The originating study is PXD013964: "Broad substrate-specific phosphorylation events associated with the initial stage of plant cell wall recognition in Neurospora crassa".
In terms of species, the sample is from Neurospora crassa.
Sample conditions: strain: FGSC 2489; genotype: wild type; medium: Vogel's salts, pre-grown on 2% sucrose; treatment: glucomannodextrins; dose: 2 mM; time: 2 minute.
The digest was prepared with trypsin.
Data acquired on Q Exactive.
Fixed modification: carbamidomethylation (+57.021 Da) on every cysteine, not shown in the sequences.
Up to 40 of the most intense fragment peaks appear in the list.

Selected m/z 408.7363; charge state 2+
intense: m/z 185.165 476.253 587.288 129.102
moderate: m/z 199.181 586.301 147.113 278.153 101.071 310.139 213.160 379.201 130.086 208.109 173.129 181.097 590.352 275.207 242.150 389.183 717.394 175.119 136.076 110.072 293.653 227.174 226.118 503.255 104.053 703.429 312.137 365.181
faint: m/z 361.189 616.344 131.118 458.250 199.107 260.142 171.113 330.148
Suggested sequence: VLQPTMK, probability 0.99
Molecular formula: C36H65N9O10S; Share of listed intensity explained: 70%; Bonds covered: 6 of 6; Protein: inositol-3-phosphate synthase (inl, Q1K6Y9); Measured neutral mass: 815.458 Da; Stretches of unproven order: none
Assignments: 101.071 is immonium Q | 104.053 is immonium M | 129.102 is y1-18 | 130.086 is y1-17 | 147.113 is y1 | 171.113 is PT-28 internal | 181.097 is PT-18 internal | 185.165 is a2 | 199.107 is PT internal | 213.160 is b2 | 226.118 is QP internal | 242.150 is LQ internal | 260.142 is y2-18 | 278.153 is y2 | 293.653 is y5-18^2 | 312.137 is PTM-18 internal | 330.148 is PTM internal | 361.189 is y3-18 | 379.201 is y3 | 476.253 is y4 | 586.301 is y5-18 | 587.288 is y5-17 | 717.394 is y6